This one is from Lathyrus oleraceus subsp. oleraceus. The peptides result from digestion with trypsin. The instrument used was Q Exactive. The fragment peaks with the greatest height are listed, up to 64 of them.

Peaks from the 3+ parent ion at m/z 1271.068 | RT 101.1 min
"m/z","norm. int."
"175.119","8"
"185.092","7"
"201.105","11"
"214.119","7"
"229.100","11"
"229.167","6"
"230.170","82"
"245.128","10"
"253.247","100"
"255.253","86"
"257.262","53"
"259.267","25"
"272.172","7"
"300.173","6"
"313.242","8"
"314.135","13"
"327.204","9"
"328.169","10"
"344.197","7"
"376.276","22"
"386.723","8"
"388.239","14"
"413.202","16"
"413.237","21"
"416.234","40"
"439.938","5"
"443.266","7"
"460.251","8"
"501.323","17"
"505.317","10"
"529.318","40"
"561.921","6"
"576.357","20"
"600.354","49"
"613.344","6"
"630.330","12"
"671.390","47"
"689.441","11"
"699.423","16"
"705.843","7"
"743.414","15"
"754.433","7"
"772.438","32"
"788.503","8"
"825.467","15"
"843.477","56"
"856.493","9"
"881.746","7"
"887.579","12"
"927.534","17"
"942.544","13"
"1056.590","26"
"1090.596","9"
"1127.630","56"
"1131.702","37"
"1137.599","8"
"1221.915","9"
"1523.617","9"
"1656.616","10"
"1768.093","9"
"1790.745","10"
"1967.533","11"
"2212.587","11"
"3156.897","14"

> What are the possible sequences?
  [TMT6plex]-GELAATAVNAPMVPSEVLTELK[TMT6plex]PFVVLAEK[TMT6plex] | 99%

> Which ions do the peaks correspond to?
185.092	int PS
201.105	int PM-CO
214.119	int VN
229.100	int PM
230.170	tag ion
245.128	int PF
314.135	int PSE
328.169	int PMV
344.197	int PFV
376.276	y1
388.239	a2
413.202	int VPSE
413.237	int VLAE
416.234	b2
443.266	int PFVV
501.323	a3
505.317	y2
529.318	b3
576.357	y3
600.354	b4
671.390	b5
689.441	y4
754.433	b6-H2O
772.438	b6
788.503	y5
825.467	b7-H2O
843.477	b7
887.579	y6
942.544	b8
1056.590	b9
1127.630	b10
1131.702	y8

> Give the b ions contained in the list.
b2, b3, b4, b5, b6, b7, b8, b9 and b10.

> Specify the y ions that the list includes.
y1, y2, y3, y4, y5, y6 and y8.

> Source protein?
D-3-phosphoglycerate dehydrogenase (KIW84_065891, A0A9D4WGM7, Pisum sativum), residues 354 to 383.

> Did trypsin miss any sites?
No missed cleavages.